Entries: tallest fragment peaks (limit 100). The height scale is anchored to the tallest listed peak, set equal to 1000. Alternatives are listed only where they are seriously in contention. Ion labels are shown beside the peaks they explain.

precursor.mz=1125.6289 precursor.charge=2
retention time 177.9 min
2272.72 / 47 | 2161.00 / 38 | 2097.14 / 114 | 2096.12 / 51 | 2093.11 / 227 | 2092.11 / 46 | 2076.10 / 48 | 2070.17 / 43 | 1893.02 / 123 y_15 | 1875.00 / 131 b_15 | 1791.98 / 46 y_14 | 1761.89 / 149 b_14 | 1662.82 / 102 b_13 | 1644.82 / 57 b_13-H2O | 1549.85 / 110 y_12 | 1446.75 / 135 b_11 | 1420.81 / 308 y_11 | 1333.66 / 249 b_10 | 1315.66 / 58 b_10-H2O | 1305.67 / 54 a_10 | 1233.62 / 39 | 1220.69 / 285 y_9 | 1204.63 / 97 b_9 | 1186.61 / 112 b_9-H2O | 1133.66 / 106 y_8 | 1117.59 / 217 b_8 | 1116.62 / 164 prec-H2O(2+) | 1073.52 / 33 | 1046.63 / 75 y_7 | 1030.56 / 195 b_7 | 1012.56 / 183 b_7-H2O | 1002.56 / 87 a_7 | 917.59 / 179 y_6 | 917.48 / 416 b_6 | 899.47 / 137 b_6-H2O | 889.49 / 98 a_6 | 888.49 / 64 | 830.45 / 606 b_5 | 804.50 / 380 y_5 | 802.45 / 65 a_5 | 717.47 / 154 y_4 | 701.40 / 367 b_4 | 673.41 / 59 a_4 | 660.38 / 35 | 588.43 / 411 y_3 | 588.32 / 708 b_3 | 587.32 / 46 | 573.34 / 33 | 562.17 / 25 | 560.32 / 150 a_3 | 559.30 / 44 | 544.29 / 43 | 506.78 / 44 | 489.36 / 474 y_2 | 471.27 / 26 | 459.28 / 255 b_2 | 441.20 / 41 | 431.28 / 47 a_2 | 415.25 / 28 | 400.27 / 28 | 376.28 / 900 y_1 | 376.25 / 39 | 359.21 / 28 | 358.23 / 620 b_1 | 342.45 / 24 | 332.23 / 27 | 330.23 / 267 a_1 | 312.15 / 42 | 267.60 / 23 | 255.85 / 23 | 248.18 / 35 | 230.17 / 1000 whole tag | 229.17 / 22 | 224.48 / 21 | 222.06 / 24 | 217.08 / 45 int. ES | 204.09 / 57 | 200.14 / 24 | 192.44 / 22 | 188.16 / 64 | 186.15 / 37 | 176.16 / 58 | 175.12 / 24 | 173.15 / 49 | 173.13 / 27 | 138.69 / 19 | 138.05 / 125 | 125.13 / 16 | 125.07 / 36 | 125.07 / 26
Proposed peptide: [+229.1629]-QTELESLSSELSEVLK[+229.1629], 99%
Calculated monoisotopic mass: 2249.2408 Da; Bonds covered: 15 of 15; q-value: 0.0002; Species: Homo sapiens; Order not shown by the fragments: none

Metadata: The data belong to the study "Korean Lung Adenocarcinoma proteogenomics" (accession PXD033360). organism=Homo sapiens. Sample details: material: lung tissue; clinical group: never-smoker lung adenocarcinoma without EGFR or ALK alteration; extract: tryptic peptides, high-pH reversed-phase fraction, global proteome; fraction: 10. For digestion, trypsin was used. Precursors were fragmented using HCD; instrument: Q Exactive.